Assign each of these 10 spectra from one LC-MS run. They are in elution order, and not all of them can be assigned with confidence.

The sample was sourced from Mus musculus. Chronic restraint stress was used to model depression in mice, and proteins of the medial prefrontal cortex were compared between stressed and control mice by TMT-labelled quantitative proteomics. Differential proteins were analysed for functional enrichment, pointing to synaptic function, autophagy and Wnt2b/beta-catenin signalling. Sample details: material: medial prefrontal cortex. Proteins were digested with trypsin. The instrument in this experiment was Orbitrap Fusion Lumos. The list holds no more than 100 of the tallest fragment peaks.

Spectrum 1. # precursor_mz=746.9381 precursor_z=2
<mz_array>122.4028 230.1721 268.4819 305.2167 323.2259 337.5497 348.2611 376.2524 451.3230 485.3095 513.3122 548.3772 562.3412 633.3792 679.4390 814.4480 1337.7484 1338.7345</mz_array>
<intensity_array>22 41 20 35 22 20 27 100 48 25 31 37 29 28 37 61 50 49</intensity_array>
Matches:
  [TMTpro]-AHSVDVEK[TMTpro] - highly likely
Modifications: a TMTpro tag on the N-terminus and a TMTpro tag on K8
Calculated mass: 1491.8542 Da
Ion assignments: y1 = 451.3230, y3 = 679.4390, b1 = 376.2524, b2 = 513.3122, b5 = 814.4480, y2-H2O = 562.3412, a1 = 348.2611, a2 = 485.3095, tag ion = 305.2167

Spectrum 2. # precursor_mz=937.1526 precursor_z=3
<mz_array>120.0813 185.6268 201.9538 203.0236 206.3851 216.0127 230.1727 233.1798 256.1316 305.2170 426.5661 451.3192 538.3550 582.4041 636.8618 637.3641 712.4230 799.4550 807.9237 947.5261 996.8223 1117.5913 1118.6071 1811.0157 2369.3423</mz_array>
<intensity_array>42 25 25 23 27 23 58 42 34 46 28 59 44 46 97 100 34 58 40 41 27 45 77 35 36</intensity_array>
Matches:
  [TMTpro]-K[TMTpro]YQEDPEDSYFSSSSK[TMTpro] - highly likely
Modifications: a TMTpro tag on the N-terminus, a TMTpro tag on K1 and a TMTpro tag on K16
Calculated mass: 2808.4276 Da
Ion assignments: y1 = 451.3192, y2 = 538.3550, y4 = 712.4230, y5 = 799.4550, b5++ = 636.8618, immonium F = 120.0813, tag ion = 305.2170, b5++ isotope = 637.3641

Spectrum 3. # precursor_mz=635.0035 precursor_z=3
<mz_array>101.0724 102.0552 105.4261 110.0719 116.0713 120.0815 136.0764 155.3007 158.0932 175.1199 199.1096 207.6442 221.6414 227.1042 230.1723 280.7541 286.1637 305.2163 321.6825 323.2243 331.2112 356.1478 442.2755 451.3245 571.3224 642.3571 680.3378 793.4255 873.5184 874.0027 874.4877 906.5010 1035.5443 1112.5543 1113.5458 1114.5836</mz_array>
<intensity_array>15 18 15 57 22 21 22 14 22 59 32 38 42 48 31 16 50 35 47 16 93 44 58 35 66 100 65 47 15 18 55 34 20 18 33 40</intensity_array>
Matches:
  [TMTpro]-HEAPEELLAYDGVR - almost certain
Modifications: a TMTpro tag on the N-terminus
Calculated mass: 1901.9808 Da
Ion assignments: y1 = 175.1199, y3 = 331.2112, y6 = 680.3378, y7 = 793.4255, y8 = 906.5010, y9 = 1035.5443, b1 = 442.2755, b1++ = 221.6414, b2 = 571.3224, b2++ = 286.1637, b3 = 642.3571, b3++ = 321.6825, y1-NH3 = 158.0932, internal PE-CO = 199.1096, internal PE = 227.1042, internal PEE = 356.1478, immonium E = 102.0552, immonium H = 110.0719, immonium Y = 136.0764, tag ion = 305.2163

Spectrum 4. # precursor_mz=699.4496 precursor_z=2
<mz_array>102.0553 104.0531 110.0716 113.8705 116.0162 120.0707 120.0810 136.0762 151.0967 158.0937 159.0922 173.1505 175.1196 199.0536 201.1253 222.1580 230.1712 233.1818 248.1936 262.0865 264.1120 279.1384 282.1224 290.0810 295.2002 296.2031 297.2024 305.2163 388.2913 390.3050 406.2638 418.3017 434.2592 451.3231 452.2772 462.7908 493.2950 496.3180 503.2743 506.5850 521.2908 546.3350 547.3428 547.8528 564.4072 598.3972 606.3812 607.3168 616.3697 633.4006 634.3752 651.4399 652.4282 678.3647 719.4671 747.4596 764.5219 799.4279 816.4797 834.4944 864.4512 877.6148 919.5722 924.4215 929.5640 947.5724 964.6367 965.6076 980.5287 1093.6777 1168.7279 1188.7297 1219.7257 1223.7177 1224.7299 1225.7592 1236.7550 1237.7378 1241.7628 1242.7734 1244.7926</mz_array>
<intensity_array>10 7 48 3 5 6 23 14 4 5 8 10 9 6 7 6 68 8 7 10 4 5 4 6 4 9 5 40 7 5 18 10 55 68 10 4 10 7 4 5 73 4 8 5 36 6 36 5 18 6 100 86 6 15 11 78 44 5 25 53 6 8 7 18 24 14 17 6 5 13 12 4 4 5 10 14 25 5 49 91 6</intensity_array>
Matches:
  [TMTpro]-ESIISLK[TMTpro] - almost certain
Modifications: a TMTpro tag on the N-terminus and a TMTpro tag on K7
Calculated mass: 1396.8787 Da
Ion assignments: y1 = 451.3231, y2 = 564.4072, y3 = 651.4399, y4 = 764.5219, y5 = 877.6148, y6 = 964.6367, b1 = 434.2592, b2 = 521.2908, b3 = 634.3752, b4 = 747.4596, b5 = 834.4944, b6 = 947.5724, b2-H2O = 503.2743, b3-H2O = 616.3697, b5-H2O = 816.4797, b6-H2O = 929.5640, a1 = 406.2638, a2 = 493.2950, a3 = 606.3812, a4 = 719.4671, internal SI = 201.1253, immonium E = 102.0553, tag ion = 305.2163

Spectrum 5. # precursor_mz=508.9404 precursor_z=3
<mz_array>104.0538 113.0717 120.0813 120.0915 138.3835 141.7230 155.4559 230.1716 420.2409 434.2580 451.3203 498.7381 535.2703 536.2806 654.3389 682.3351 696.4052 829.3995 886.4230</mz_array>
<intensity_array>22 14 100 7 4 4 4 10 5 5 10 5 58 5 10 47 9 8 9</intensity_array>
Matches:
  [TMTpro]-DDFFGMGK[TMTpro] - almost certain
Modifications: a TMTpro tag on the N-terminus and a TMTpro tag on K8
Calculated mass: 1523.7939 Da
Ion assignments: y1 = 451.3203, y4 = 696.4052, b1 = 420.2409, b2 = 535.2703, b3 = 682.3351, b4 = 829.3995, b5 = 886.4230, a3 = 654.3389, immonium M = 104.0538, immonium F = 120.0813

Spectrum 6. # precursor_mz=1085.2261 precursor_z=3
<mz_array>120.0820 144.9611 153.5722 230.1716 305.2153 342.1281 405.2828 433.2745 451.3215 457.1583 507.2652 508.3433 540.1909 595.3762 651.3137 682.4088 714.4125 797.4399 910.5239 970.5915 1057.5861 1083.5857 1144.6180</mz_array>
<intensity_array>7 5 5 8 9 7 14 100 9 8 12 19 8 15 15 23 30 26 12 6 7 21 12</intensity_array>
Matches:
  [TMTpro]-QPPSPQGSPEDDTLEQVSFLDSSGK[TMTpro] - highly likely
Modifications: a TMTpro tag on the N-terminus and a TMTpro tag on K25
Calculated mass: 3252.6283 Da
Ion assignments: y1 = 451.3215, y2 = 508.3433, y3 = 595.3762, y4 = 682.4088, y5 = 797.4399, y6 = 910.5239, y7 = 1057.5861, y8 = 1144.6180, b1 = 433.2745, b4 = 714.4125, b8 = 1083.5857, a1 = 405.2828, internal PED = 342.1281, internal PEDD = 457.1583, immonium F = 120.0820, tag ion = 305.2153

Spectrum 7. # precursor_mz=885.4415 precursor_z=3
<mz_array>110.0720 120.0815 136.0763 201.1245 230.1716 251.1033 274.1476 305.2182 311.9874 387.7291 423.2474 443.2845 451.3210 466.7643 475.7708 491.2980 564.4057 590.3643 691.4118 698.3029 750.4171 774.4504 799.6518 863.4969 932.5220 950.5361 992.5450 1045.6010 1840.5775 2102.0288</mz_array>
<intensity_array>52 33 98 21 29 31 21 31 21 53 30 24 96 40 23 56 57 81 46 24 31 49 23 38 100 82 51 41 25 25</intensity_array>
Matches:
  [TMTpro]-DLVYHLNC[Carbamidomethyl]FTC[Carbamidomethyl]TTC[Carbamidomethyl]NK[TMTpro] - about even
Ion assignments: y1 = 451.3210, b5 = 932.5220, b5++ = 466.7643, b6 = 1045.6010, immonium H = 110.0720, immonium F = 120.0815, immonium Y = 136.0763

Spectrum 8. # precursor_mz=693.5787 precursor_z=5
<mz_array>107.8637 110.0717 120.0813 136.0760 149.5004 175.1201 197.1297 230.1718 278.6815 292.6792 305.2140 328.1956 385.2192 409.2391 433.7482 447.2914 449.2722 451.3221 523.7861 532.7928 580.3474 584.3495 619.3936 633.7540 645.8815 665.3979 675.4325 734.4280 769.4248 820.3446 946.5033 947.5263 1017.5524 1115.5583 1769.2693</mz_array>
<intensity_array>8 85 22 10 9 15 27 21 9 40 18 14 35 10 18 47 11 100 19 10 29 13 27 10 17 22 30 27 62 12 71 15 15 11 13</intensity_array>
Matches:
  [TMTpro]-AAHANPPTLLLPVVHMLEGHDPDDLAFLR - highly likely
Modifications: a TMTpro tag on the N-terminus
Calculated mass: 3462.8407 Da
Ion assignments: y1 = 175.1201, y5 = 619.3936, y6 = 734.4280, y8 = 946.5033, b2 = 447.2914, b3 = 584.3495, b3++ = 292.6792, b4++ = 328.1956, b5 = 769.4248, b5++ = 385.2192, b6++ = 433.7482, b8++ = 532.7928, b10++ = 645.8815, b8-H2O++ = 523.7861, internal PV = 197.1297, immonium H = 110.0717, immonium F = 120.0813, tag ion = 305.2140

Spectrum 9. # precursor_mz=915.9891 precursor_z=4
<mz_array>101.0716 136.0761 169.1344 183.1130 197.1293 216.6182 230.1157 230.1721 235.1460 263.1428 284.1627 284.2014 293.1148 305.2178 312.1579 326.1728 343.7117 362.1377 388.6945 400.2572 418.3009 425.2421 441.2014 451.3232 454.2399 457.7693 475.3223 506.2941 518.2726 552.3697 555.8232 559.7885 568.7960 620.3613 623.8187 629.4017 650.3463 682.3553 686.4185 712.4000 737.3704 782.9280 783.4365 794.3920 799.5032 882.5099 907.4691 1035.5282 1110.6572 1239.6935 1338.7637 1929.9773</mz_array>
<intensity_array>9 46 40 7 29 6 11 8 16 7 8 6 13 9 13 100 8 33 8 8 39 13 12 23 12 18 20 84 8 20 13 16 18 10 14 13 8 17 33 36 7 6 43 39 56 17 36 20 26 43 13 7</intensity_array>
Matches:
  [TMTpro]-TEDSGLQTQVIAAATQC[Carbamidomethyl]ALSTSQLVAC[Carbamidomethyl]TK[TMTpro] - highly likely
Modifications: a TMTpro tag on the N-terminus, carbamidomethylation on C17, carbamidomethylation on C27 and a TMTpro tag on K29
Calculated mass: 3659.8996 Da
Ion assignments: y1 = 451.3232, y2 = 552.3697, y3 = 712.4000, y4 = 783.4365, y5 = 882.5099, b4 = 737.3704, b5 = 794.3920, b6 = 907.4691, b7 = 1035.5282, y12-H2O++ = 782.9280, immonium Q = 101.0716, tag ion = 305.2178

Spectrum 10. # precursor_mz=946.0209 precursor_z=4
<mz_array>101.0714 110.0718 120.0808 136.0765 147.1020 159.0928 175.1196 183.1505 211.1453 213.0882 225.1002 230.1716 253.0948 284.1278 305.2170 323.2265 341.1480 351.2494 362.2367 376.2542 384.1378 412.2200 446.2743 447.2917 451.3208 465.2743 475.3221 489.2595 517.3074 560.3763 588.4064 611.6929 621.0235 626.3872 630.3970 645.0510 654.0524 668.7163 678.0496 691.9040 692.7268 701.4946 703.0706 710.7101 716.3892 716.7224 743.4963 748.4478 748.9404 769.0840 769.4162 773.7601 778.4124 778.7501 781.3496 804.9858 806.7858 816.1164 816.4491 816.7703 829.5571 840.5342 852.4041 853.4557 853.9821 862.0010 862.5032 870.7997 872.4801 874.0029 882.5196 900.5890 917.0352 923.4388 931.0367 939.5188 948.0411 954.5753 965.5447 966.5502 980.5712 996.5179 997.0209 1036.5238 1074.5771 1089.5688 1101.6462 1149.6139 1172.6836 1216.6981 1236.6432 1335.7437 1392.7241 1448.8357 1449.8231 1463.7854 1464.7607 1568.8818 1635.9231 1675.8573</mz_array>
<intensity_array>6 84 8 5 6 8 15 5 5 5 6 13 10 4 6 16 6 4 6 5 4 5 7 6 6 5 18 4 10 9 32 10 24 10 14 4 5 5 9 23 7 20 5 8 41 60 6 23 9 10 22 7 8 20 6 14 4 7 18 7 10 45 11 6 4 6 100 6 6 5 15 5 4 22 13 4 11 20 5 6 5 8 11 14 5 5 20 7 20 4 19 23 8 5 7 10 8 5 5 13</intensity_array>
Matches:
  [TMTpro]-GILLQANSDK[TMTpro]DMHDWLYAFNPLLAGTIR - almost certain
Modifications: a TMTpro tag on the N-terminus and a TMTpro tag on K10
Calculated mass: 3780.0318 Da
Ion assignments: y1 = 175.1196, y4 = 446.2743, y5 = 517.3074, y6 = 630.3970, y8 = 840.5342, y9 = 954.5753, y11 = 1172.6836, y12 = 1335.7437, y13 = 1448.8357, b1 = 362.2367, b2 = 475.3221, b3 = 588.4064, b4 = 701.4946, b5 = 829.5571, b6 = 900.5890, b8 = 1101.6462, b9 = 1216.6981, b11++ = 882.5196, b12++ = 948.0411, b13+++ = 678.0496, b14+++ = 716.3892, b15+++ = 778.4124, b16+++ = 816.1164, b11-NH3++ = 874.0029, b12-NH3++ = 939.5188, internal DMH = 384.1378, immonium Q = 101.0714, immonium H = 110.0718, immonium F = 120.0808, immonium Y = 136.0765, immonium W = 159.0928, tag ion = 305.2170, b14+++ isotope = 716.7224, b15+++ isotope = 778.7501, b16+++ isotope = 816.4491